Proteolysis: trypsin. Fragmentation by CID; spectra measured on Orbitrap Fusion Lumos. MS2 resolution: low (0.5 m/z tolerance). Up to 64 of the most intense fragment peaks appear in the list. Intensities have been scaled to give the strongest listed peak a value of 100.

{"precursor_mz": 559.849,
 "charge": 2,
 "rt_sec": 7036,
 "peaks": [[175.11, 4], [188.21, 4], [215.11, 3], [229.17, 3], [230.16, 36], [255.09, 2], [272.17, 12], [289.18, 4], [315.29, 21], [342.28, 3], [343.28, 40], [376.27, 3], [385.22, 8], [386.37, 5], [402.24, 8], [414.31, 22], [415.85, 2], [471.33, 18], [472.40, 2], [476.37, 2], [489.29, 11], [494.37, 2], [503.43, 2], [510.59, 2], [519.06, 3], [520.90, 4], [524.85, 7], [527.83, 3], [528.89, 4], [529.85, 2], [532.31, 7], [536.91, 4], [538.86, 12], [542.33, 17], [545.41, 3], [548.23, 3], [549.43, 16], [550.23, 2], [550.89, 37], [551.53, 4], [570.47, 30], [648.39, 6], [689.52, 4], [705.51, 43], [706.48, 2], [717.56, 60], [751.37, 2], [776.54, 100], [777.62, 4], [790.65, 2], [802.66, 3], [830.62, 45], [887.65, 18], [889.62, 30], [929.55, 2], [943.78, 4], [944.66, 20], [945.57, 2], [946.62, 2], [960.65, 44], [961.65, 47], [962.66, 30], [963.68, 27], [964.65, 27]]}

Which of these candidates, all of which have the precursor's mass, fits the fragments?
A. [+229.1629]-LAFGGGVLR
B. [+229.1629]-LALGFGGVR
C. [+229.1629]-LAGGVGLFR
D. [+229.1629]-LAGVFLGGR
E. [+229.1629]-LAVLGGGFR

[+229.1629]-LAGVFLGGR, option D. Matches among the b and y ions: 6 for A, 7 for B, 8 for C, 15 for D and 6 for E.

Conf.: confident
Marked peaks: 175.11 = y_1; 215.11 = y_2-17; 272.17 = y_3-17; 289.18 = y_3; 315.29 = a_1; 343.28 = b_1; 385.22 = y_4-17; 402.24 = y_4; 414.31 = b_2; 471.33 = b_3; 472.40 = b_3+i; 532.31 = y_5-17; 549.43 = y_5; 550.23 = y_5+i; 550.89 = precursor-18^2; 570.47 = b_4; 648.39 = y_6; 689.52 = a_5; 705.51 = y_7; 706.48 = y_7+i; 717.56 = b_5; 776.54 = y_8; 777.62 = y_8+i; 802.66 = a_6; 830.62 = b_6; 887.65 = b_7; 944.66 = b_8; 945.57 = b_8+i